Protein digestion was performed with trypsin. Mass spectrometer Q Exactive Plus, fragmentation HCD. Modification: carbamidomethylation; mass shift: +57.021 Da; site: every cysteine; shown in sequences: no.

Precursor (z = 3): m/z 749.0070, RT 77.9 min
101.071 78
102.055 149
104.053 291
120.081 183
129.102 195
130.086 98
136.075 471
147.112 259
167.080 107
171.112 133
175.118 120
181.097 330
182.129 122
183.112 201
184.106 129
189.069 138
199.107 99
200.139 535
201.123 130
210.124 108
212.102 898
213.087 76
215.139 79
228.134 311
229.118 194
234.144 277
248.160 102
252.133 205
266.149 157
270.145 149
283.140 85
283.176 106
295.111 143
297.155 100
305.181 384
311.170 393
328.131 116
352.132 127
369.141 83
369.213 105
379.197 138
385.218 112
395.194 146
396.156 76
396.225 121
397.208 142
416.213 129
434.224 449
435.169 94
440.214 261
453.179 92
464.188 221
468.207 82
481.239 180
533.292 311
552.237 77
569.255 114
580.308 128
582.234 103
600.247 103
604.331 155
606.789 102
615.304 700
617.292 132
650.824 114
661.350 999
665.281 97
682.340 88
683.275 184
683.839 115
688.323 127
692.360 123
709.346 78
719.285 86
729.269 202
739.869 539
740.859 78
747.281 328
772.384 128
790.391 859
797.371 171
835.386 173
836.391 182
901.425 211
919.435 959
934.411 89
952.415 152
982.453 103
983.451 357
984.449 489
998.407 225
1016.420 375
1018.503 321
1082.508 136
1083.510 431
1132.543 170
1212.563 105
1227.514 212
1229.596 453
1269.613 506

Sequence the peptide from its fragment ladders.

The 3+ precursor ion, m/z 749.0070, has neutral mass 2243.999 Da.

y-ion ladder, read starting at the C-terminus, from H2O plus a proton (19.018):
y1 147.112: +128.094 = K
y2 234.144: +87.032 = S
y3 305.181: +71.037 = A
y4 434.224: +129.043 = E
y5 533.292: +99.068 = V
y6 604.331: +71.039 = A
y7 661.350: +57.019 = G
y8 790.391: +129.041 = E
y9 919.435: +129.044 = E
y10 1018.503: +99.068 = V
y11 1132.543: +114.040 = N
y12 1229.596: +97.053 = P
From the final y ion to the full peptide (MH+): 1015.41 = an unresolved gap

b ladder, read from the N-terminal end, beginning with a proton (1.007):
b2 189.069: +188.062 = a gap that could be G + M, or S + T
b3 352.132: +163.063 = Y
b4 453.179: +101.047 = T
b5 600.247: +147.068 = F
b6 747.281: +147.034 = M(+15.99)
b? 1016.420: +269.139 = an unresolved gap
b? 1227.514: +211.094 = a gap that could be N + P

Result: {188.062}YTFM[+15.9949]{269.139}PNVEEGAVEASK, incomplete where a mass is shown.

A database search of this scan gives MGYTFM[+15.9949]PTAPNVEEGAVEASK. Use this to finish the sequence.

MG accounts for the 188.062 gap (calc. 188.062).
PTA accounts for the 269.139 gap (calc. 269.138).
Whole peptide: calculated 2244.008 Da, measured 2243.999.

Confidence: 99%
Peak annotations:
661.350 → y(7)
919.435 → y(9)
212.102 → internal PN
790.391 → y(8)
615.304 → y(12)²⁺
136.075 → imm Y
1229.596 → y(12)
434.224 → y(4)
311.170 → internal PNV
305.181 → y(3)
1016.420 → b(9)
181.097 → internal PT-H2O
747.281 → b(6)
1018.503 → y(10)
533.292 → y(5)
104.053 → imm M
234.144 → y(2)
440.214 → internal PNVE
147.112 → y(1)
998.407 → b(9)-H2O
1227.514 → b(11)
901.425 → y(9)-H2O
252.133 → internal PTA-H2O
729.269 → b(6)-H2O
129.102 → y(1)-H2O
229.118 → internal VE
120.081 → imm F
481.239 → internal PTAPN
1132.543 → y(11)
604.331 → y(6)
952.415 → b(9)-CH4SO
270.145 → internal PTA
102.055 → imm E
295.111 → internal FM[+15.9949]
189.069 → b(2)
171.112 → internal AV
201.123 → internal VE-CO
184.106 → internal PN-CO
416.213 → y(4)-H2O
772.384 → y(8)-H2O
580.308 → internal PTAPNV
352.132 → b(3)
569.255 → internal PNVEE
650.824 → y(13)²⁺
1212.563 → y(12)-NH3
600.247 → b(5)
582.234 → b(5)-H2O
606.789 → y(12)-NH3²⁺
199.107 → internal PT
130.086 → y(1)-NH3
435.169 → b(4)-H2O
453.179 → b(4)
719.285 → a(6)
283.140 → internal APN
740.859 → y(15)-H2O²⁺
396.156 → internal TFM[+15.9949]
Likely co-fragmented peptide: QVSVVWDAYEATK/2 at m/z 748.37, with b(2) 228.134, y(2) 248.160, y(6) 682.340, y(7) 797.371, y(8) 983.451, y(9) 1082.508